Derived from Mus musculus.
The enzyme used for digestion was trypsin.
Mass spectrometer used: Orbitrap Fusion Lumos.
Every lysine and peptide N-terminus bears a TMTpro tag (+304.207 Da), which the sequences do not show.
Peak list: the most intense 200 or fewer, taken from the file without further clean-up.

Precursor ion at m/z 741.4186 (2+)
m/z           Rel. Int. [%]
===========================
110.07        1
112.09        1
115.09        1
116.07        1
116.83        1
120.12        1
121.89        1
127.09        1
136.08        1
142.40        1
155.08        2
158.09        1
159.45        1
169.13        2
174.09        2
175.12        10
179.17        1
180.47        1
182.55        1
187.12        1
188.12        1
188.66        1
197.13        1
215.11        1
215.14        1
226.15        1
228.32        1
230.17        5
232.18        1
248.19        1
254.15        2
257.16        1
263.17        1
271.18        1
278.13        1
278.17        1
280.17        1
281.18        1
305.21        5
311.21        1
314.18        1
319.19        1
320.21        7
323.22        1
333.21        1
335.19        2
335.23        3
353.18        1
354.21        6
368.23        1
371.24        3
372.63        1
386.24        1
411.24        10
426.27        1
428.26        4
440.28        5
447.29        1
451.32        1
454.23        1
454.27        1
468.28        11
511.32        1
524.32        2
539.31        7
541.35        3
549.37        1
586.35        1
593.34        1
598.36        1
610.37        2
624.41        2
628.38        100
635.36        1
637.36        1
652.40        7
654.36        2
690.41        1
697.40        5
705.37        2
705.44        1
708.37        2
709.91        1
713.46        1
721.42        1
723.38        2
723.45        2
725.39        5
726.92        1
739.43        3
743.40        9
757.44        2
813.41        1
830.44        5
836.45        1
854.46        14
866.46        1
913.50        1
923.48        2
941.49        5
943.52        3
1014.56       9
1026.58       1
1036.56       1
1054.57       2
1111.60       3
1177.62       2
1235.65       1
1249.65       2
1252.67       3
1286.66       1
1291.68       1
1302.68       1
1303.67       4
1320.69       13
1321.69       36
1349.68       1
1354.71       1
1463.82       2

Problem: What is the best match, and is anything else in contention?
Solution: YALSN[Deamidated]SIGPVR
Posterior probability: 99%

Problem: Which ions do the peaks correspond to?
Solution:
ion	m/z
R-NH3 immonium	112.09
GP-CO internal	127.09
Y immonium	136.08
GP internal	155.08
y1-NH3	158.09
PV-CO internal	169.13
y1	175.12
PV internal	197.13
GPV internal	254.15
y2-NH3	257.16
y5²⁺	271.18
tag ion	305.21
y3-NH3	354.21
y3	371.24
y4-NH3	411.24
y4	428.26
a1	440.28
b1	468.28
a2	511.32
y5-NH3	524.32
b2	539.31
y5	541.35
y6-H2O	610.37
a3	624.41
y6	628.38
b3	652.40
b4-H2O	721.42
y7-H2O	725.39
b4	739.43
y7	743.40
y8-NH3	813.41
y8	830.44
b5-H2O	836.45
b5	854.46
a6	913.50
b6-H2O	923.48
b6	941.49
y9	943.52
y10	1014.56
a7	1026.58
b7-H2O	1036.56
b7	1054.57
b8	1111.60

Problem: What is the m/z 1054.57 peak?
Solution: The signal at m/z 1054.57 corresponds to b7, namely the first 7 residues (YALSNSI), charge 1+.